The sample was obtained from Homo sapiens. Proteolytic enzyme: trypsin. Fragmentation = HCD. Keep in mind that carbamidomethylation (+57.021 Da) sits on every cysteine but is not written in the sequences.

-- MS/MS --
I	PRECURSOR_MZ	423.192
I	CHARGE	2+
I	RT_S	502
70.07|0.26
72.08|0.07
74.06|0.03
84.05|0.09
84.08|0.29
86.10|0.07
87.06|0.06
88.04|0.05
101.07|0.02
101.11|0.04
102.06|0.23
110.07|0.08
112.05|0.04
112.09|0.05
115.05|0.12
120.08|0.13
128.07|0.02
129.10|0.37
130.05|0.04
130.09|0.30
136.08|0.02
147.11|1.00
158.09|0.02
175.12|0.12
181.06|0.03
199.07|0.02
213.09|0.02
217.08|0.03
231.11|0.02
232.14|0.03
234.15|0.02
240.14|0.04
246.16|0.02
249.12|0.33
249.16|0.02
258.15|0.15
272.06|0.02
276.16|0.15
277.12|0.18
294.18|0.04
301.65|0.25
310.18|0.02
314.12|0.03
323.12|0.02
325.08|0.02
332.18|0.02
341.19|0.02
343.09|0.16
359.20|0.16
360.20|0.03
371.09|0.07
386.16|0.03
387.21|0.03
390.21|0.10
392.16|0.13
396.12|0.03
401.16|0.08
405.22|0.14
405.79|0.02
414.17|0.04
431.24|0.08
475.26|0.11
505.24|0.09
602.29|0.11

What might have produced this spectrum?
1) GGEPDGSAR (high, 99%)

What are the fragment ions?
  70.07 imm(P)
  84.05 imm(E-H2O)
  87.06 a2+
  88.04 imm(D)
  102.06 imm(E)
  112.09 imm(R-NH3)
  115.05 b2+
  158.09 y1-NH3+
  175.12 y1+
  246.16 y2+
  301.65 y6++
  390.21 y4+
  505.24 y5+
  602.29 y6+

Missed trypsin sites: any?
None.